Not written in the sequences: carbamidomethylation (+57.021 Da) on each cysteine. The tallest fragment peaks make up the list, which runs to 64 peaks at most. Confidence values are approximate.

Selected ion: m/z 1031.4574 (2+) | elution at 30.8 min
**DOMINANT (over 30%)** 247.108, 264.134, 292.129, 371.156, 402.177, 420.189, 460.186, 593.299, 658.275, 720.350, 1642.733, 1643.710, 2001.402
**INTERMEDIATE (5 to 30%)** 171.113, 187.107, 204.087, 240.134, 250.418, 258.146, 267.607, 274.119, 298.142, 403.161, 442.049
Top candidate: QYQGPTGDSSATFEKESVM
Assignment confidence: 60%
Close rivals: nothing close
Measured neutral mass: 2060.900 Da
Assigned peaks:
mz,ion
593.30,y_5
1642.73,y_16
292.13,b_2
420.19,b_3
274.12,b_2-18
402.18,b_3-18
403.16,b_3-17
460.19,b_4-17
658.28,b_6-17
264.13,a_2
187.11,internal-SV
240.13,internal-EK-18
258.15,internal-EK
371.16,internal-PTGD

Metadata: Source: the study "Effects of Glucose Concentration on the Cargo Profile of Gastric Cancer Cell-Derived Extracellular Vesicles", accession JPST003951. Material from Mus musculus was analysed. Experimental condition: strain: GAN-KP gastric cancer cells; material: extracellular vesicles from conditioned medium. Protease for the digest: trypsin. Mass spectrometer used: Q Exactive.